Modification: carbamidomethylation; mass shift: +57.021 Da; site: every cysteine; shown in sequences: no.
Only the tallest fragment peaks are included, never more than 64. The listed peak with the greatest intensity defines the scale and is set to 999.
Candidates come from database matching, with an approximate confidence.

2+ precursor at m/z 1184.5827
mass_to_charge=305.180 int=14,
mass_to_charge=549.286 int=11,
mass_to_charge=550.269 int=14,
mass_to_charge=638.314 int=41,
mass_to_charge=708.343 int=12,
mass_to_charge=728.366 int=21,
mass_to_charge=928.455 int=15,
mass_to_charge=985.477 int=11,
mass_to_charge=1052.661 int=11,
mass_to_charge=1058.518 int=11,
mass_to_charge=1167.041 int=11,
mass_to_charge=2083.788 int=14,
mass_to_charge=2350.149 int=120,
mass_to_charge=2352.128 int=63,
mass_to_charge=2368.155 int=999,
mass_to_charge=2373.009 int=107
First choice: QPSLSAACLGPEVTTQYGGLYR (about even)
Interpreted peaks: y6 at 728.37, y9 at 1058.52, b9 at 928.46, b10 at 985.48, b7-NH3 at 638.31, precursor at 2368.16

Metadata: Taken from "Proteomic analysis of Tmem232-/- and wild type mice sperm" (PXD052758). The sample was prepared from Mus musculus. Sample details: material: sperm from caudal epididymis; time: 8 weeks old; multiplexed genotypes: Tmem232 knockout and wild type. The digestion used trypsin. For these measurements the instrument was timsTOF Pro. Peaks come from MaxQuant's processed lists, in which most multiply charged fragments are given as 1+.